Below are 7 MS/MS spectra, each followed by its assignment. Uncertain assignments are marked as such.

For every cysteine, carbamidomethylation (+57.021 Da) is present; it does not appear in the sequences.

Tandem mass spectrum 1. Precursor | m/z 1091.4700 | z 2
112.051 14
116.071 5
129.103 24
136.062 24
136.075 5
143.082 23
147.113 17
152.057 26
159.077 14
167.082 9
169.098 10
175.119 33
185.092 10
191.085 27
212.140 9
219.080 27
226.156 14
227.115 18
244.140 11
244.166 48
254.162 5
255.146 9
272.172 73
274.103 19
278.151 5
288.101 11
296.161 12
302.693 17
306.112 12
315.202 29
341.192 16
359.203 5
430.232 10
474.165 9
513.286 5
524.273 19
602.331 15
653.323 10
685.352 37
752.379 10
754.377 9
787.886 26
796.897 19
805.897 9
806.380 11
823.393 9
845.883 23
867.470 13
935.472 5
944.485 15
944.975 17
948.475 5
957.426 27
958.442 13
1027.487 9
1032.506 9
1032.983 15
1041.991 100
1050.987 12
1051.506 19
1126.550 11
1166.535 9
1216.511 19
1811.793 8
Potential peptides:
1) SMSADPPTIDEVSS(ph)PSADAPK (0.85)
2) SMSADPPTIDEVS(ph)SPSADAPK (0.05)
Too few site-determining ions to place the modification firmly.
Species: Neurospora crassa
Order not shown by the fragments: S1-M2, A4-D5, P6-S14, P15-A17
Peak labels (best match):
112.051 14 ?
116.071 5 ?
129.103 24 y1-H2O
136.062 24 ?
136.075 5 ?
143.082 23 ?
147.113 17 y1
152.057 26 ?
159.077 14 ?
167.082 9 ?
169.098 10 ?
175.119 33 ?
185.092 10 ?
191.085 27 a2
212.140 9 ?
219.080 27 b2
226.156 14 y2-H2O
227.115 18 ?
244.140 11 ?
244.166 48 y2
254.162 5 ?
255.146 9 ?
272.172 73 ?
274.103 19 int SAD
278.151 5 int PPT-H2O
288.101 11 b3-H2O
296.161 12 int PPT
302.693 17 ?
306.112 12 b3
315.202 29 y3
341.192 16 ?
359.203 5 ?
430.232 10 y4
474.165 9 b5-H2O
513.286 5 ?
524.273 19 int PPTID
602.331 15 ?
653.323 10 ?
685.352 37 y7
752.379 10 ?
754.377 9 y8-H3PO4
787.886 26 ?
796.897 19 y16-H3PO4++
805.897 9 ?
806.380 11 ?
823.393 9 ?
845.883 23 y16++
867.470 13 ?
935.472 5 ?
944.485 15 ?
944.975 17 ?
948.475 5 ?
957.426 27 ?
958.442 13 ?
1027.487 9 ?
1032.506 9 ?
1032.983 15 ?
1041.991 100 ?
1050.987 12 ?
1051.506 19 ?
1126.550 11 ?
1166.535 9 ?
1216.511 19 ?
1811.793 8 ?

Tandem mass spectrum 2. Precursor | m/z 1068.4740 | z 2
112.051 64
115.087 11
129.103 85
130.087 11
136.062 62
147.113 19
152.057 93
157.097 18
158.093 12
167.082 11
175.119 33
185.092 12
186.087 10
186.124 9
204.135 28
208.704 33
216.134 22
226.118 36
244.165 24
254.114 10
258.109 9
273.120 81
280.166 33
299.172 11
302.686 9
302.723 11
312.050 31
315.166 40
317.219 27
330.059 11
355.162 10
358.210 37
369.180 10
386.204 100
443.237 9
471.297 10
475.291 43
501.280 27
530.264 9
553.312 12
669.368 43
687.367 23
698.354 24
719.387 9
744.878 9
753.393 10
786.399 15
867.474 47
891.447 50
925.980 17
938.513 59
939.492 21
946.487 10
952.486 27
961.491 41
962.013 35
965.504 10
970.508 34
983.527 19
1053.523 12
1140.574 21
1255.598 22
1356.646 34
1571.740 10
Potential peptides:
1) RNTASS(ph)VATLSS(ph)NPDGTLGK (0.35)
2) RNTASSVAT(ph)LSS(ph)NPDGTLGK (0.15)
3) RNTASS(ph)VATLS(ph)SNPDGTLGK (0.15)
4) RNTAS(ph)SVATLSS(ph)NPDGTLGK (0.05)
Too few site-determining ions to place the modification firmly.
Peak labels (best match):
112.051 64 ?
115.087 11 ?
129.103 85 y1-H2O
130.087 11 y1-NH3
136.062 62 ?
147.113 19 y1
152.057 93 ?
157.097 18 ?
158.093 12 ?
167.082 11 ?
175.119 33 ?
185.092 12 ?
186.087 10 ?
186.124 9 y2-H2O
204.135 28 y2
208.704 33 ?
216.134 22 ?
226.118 36 ?
244.165 24 ?
254.114 10 ?
258.109 9 ?
273.120 81 ?
280.166 33 ?
299.172 11 ?
302.686 9 ?
302.723 11 ?
312.050 31 ?
315.166 40 ?
317.219 27 y3
330.059 11 ?
355.162 10 ?
358.210 37 ?
369.180 10 ?
386.204 100 ?
443.237 9 b4
471.297 10 ?
475.291 43 y5
501.280 27 ?
530.264 9 b5
553.312 12 ?
669.368 43 ?
687.367 23 y7
698.354 24 b7-H3PO4
719.387 9 ?
744.878 9 ?
753.393 10 ?
786.399 15 ?
867.474 47 ?
891.447 50 ?
925.980 17 ?
938.513 59 ?
939.492 21 ?
946.487 10 ?
952.486 27 ?
961.491 41 ?
962.013 35 ?
965.504 10 ?
970.508 34 ?
983.527 19 b10-H3PO4
1053.523 12 ?
1140.574 21 ?
1255.598 22 ?
1356.646 34 ?
1571.740 10 ?

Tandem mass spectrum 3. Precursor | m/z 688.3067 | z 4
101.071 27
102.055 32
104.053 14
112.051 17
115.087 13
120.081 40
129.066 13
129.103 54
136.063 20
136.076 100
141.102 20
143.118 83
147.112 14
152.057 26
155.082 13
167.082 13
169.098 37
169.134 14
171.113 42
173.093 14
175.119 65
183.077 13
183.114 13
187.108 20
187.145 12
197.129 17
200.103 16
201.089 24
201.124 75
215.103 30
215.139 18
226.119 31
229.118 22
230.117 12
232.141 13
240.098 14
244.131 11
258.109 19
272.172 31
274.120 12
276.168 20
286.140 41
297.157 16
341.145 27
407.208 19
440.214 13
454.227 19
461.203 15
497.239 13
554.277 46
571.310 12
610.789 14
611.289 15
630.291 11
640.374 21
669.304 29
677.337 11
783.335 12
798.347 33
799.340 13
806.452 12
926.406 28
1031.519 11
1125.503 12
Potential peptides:
1) VDAATLPAYEAGS(ph)VAEAQQEDFMTR (0.80)
2) VDAATLPAY(ph)EAGSVAEAQQEDFMTR (0.15)
Too few site-determining ions to place the modification firmly.
Species: Neurospora crassa
Peak labels (best match):
101.071 27 Q immonium
102.055 32 E immonium
104.053 14 M immonium
112.051 17 ?
115.087 13 ?
120.081 40 F immonium
129.066 13 ?
129.103 54 ?
136.063 20 ?
136.076 100 Y immonium
141.102 20 ?
143.118 83 ?
147.112 14 ?
152.057 26 ?
155.082 13 ?
167.082 13 ?
169.098 37 ?
169.134 14 ?
171.113 42 ?
173.093 14 ?
175.119 65 y1
183.077 13 ?
183.114 13 ?
187.108 20 a2
187.145 12 ?
197.129 17 ?
200.103 16 ?
201.089 24 ?
201.124 75 ?
215.103 30 b2
215.139 18 ?
226.119 31 int AAT-H2O
229.118 22 ?
230.117 12 ?
232.141 13 ?
240.098 14 ?
244.131 11 int AAT
258.109 19 int DAA
272.172 31 ?
274.120 12 ?
276.168 20 y2
286.140 41 b3
297.157 16 ?
341.145 27 ?
407.208 19 y3
440.214 13 b5-H2O
454.227 19 ?
461.203 15 int PAYE
497.239 13 ?
554.277 46 y4
571.310 12 b6
610.789 14 ?
611.289 15 ?
630.291 11 ?
640.374 21 ?
669.304 29 y5
677.337 11 ?
783.335 12 ?
798.347 33 y6
799.340 13 ?
806.452 12 ?
926.406 28 y7
1031.519 11 ?
1125.503 12 y9

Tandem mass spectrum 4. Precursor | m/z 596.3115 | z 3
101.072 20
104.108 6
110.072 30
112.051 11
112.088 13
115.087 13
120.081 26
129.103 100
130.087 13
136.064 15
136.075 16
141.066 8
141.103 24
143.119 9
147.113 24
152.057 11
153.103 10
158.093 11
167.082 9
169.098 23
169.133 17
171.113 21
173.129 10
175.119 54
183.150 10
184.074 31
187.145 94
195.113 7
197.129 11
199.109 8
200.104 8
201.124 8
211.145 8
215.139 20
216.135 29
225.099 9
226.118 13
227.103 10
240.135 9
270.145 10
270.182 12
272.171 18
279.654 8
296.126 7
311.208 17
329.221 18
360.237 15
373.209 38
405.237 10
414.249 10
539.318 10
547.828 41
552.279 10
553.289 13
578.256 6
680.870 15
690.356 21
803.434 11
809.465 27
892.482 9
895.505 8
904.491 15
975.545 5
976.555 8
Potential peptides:
1) SKLPATAQT(ph)PPKQSPR (0.85)
Species: Neurospora crassa
Order not shown by the fragments: S1-K2, P4-T9, P10-S14
Peak labels:
101.072 20 Q immonium
104.108 6 ?
110.072 30 ?
112.051 11 ?
112.088 13 R-NH3 immonium
115.087 13 ?
120.081 26 ?
129.103 100 ?
130.087 13 ?
136.064 15 ?
136.075 16 ?
141.066 8 ?
141.103 24 ?
143.119 9 ?
147.113 24 ?
152.057 11 ?
153.103 10 ?
158.093 11 y1-NH3
167.082 9 ?
169.098 23 ?
169.133 17 ?
171.113 21 ?
173.129 10 ?
175.119 54 y1
183.150 10 ?
184.074 31 ?
187.145 94 ?
195.113 7 ?
197.129 11 ?
199.109 8 b2-NH3
200.104 8 ?
201.124 8 ?
211.145 8 ?
215.139 20 ?
216.135 29 b2
225.099 9 ?
226.118 13 ?
227.103 10 ?
240.135 9 ?
270.145 10 ?
270.182 12 ?
272.171 18 y2
279.654 8 ?
296.126 7 ?
311.208 17 b3-H2O
329.221 18 b3
360.237 15 ?
373.209 38 ?
405.237 10 y7++
414.249 10 ?
539.318 10 ?
547.828 41 ?
552.279 10 ?
553.289 13 ?
578.256 6 ?
680.870 15 y13-H3PO4++
690.356 21 ?
803.434 11 ?
809.465 27 y7
892.482 9 ?
895.505 8 ?
904.491 15 ?
975.545 5 ?
976.555 8 ?

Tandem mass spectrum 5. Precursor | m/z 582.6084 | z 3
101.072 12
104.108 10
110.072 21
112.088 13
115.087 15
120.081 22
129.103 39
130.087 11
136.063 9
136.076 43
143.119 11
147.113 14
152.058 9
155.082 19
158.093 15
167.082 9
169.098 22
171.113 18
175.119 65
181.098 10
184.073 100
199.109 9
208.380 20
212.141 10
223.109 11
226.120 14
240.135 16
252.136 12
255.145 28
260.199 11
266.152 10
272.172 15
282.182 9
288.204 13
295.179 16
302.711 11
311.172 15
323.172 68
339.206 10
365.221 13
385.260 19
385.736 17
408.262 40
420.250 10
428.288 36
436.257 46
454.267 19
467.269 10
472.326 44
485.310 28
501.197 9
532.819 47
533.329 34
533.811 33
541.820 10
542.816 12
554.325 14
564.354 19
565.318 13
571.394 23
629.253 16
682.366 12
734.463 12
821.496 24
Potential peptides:
1) S(ph)GGTTDQPTSYVALLR (0.70)
2) SGGT(ph)TDQPTSYVALLR (0.15)
3) SGGTT(ph)DQPTSYVALLR (0.10)
4) SGGTTDQPT(ph)SYVALLR (0.05)
Too few site-determining ions to place the modification firmly.
Species: Neurospora crassa
Peak labels (best match):
101.072 12 Q immonium
104.108 10 ?
110.072 21 ?
112.088 13 R-NH3 immonium
115.087 15 ?
120.081 22 ?
129.103 39 ?
130.087 11 ?
136.063 9 ?
136.076 43 Y immonium
143.119 11 ?
147.113 14 ?
152.058 9 ?
155.082 19 ?
158.093 15 y1-NH3
167.082 9 ?
169.098 22 ?
171.113 18 ?
175.119 65 y1
181.098 10 ?
184.073 100 b3-H3PO4
199.109 9 ?
208.380 20 ?
212.141 10 ?
223.109 11 ?
226.120 14 ?
240.135 16 ?
252.136 12 ?
255.145 28 ?
260.199 11 ?
266.152 10 ?
272.172 15 ?
282.182 9 ?
288.204 13 y2
295.179 16 ?
302.711 11 ?
311.172 15 ?
323.172 68 ?
339.206 10 ?
365.221 13 ?
385.260 19 ?
385.736 17 ?
408.262 40 ?
420.250 10 ?
428.288 36 ?
436.257 46 ?
454.267 19 ?
467.269 10 ?
472.326 44 y4
485.310 28 ?
501.197 9 b6-H3PO4
532.819 47 ?
533.329 34 ?
533.811 33 ?
541.820 10 ?
542.816 12 ?
554.325 14 ?
564.354 19 ?
565.318 13 y10-H2O++
571.394 23 y5
629.253 16 b7-H3PO4
682.366 12 y12++
734.463 12 y6
821.496 24 y7

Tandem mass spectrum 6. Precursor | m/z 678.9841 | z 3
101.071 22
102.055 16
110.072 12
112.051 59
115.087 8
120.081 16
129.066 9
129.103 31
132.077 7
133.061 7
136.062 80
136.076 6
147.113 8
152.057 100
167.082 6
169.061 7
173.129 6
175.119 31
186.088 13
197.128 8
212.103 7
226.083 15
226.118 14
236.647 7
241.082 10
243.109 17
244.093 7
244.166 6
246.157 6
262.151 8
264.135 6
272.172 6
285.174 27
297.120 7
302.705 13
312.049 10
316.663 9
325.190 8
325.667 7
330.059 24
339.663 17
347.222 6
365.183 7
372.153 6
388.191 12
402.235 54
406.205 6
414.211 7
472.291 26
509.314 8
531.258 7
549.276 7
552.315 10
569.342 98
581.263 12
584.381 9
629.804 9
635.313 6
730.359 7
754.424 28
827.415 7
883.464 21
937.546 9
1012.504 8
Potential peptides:
1) QLT(ph)GTTVNQEEGQPPVTR (0.35)
2) QLTGTT(ph)VNQEEGQPPVTR (0.30)
3) QLTGT(ph)TVNQEEGQPPVTR (0.25)
Too few site-determining ions to place the modification firmly.
Species: Neurospora crassa
Peak labels (best match):
101.071 22 a1
102.055 16 E immonium
110.072 12 ?
112.051 59 ?
115.087 8 ?
120.081 16 ?
129.066 9 ?
129.103 31 ?
132.077 7 ?
133.061 7 ?
136.062 80 ?
136.076 6 ?
147.113 8 ?
152.057 100 ?
167.082 6 ?
169.061 7 ?
173.129 6 ?
175.119 31 y1
186.088 13 ?
197.128 8 ?
212.103 7 ?
226.083 15 ?
226.118 14 ?
236.647 7 y4++
241.082 10 ?
243.109 17 ?
244.093 7 ?
244.166 6 ?
246.157 6 ?
262.151 8 ?
264.135 6 ?
272.172 6 ?
285.174 27 y5++
297.120 7 ?
302.705 13 ?
312.049 10 ?
316.663 9 ?
325.190 8 b3-H3PO4
325.667 7 ?
330.059 24 ?
339.663 17 ?
347.222 6 ?
365.183 7 ?
372.153 6 int NQE
388.191 12 ?
402.235 54 ?
406.205 6 ?
414.211 7 ?
472.291 26 y4
509.314 8 ?
531.258 7 ?
549.276 7 ?
552.315 10 y5-NH3
569.342 98 y5
581.263 12 ?
584.381 9 ?
629.804 9 ?
635.313 6 ?
730.359 7 ?
754.424 28 y7
827.415 7 ?
883.464 21 y8
937.546 9 ?
1012.504 8 y9

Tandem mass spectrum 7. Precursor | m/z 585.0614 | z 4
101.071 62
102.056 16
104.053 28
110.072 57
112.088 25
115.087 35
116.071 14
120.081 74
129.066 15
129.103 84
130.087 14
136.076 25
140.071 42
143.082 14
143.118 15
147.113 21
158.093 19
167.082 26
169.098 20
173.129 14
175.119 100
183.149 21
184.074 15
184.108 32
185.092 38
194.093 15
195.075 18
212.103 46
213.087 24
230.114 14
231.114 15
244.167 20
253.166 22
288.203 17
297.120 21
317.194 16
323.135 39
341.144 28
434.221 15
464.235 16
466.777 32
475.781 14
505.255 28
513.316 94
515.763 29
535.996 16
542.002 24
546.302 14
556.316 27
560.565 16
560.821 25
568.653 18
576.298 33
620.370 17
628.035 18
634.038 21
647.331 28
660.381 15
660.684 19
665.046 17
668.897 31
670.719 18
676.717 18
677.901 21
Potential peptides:
1) QTQFEIRPPPIPPRS(ph)PVAAR (0.90)
Species: Neurospora crassa
Order not shown by the fragments: Q1-T2, F4-E5, I6-I11, P12-S15, P16-V17
Peak labels:
101.071 62 a1
102.056 16 E immonium
104.053 28 ?
110.072 57 ?
112.088 25 R-NH3 immonium
115.087 35 ?
116.071 14 ?
120.081 74 F immonium
129.066 15 ?
129.103 84 ?
130.087 14 ?
136.076 25 ?
140.071 42 ?
143.082 14 ?
143.118 15 ?
147.113 21 ?
158.093 19 y1-NH3
167.082 26 ?
169.098 20 ?
173.129 14 ?
175.119 100 y1
183.149 21 ?
184.074 15 ?
184.108 32 ?
185.092 38 ?
194.093 15 ?
195.075 18 ?
212.103 46 b2-H2O
213.087 24 b2-NH3
230.114 14 b2
231.114 15 ?
244.167 20 ?
253.166 22 ?
288.203 17 ?
297.120 21 ?
317.194 16 y3
323.135 39 ?
341.144 28 b3-NH3
434.221 15 ?
464.235 16 ?
466.777 32 y9-H3PO4++
475.781 14 ?
505.255 28 ?
513.316 94 y5
515.763 29 y9++
535.996 16 ?
542.002 24 ?
546.302 14 int FEIR
556.316 27 ?
560.565 16 parent-H3PO4++++
560.821 25 parent-H3PO4++++ 13C
568.653 18 y15+++
576.298 33 ?
620.370 17 y12-H3PO4++
628.035 18 ?
634.038 21 ?
647.331 28 ?
660.381 15 ?
660.684 19 y17+++
665.046 17 ?
668.897 31 y13-H3PO4++
670.719 18 ?
676.717 18 ?
677.901 21 ?

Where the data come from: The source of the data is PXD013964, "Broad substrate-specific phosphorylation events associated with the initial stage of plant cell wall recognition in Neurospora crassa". Biological source: Neurospora crassa. Protease: trypsin. The mass spectrometer used for acquisition was Q Exactive.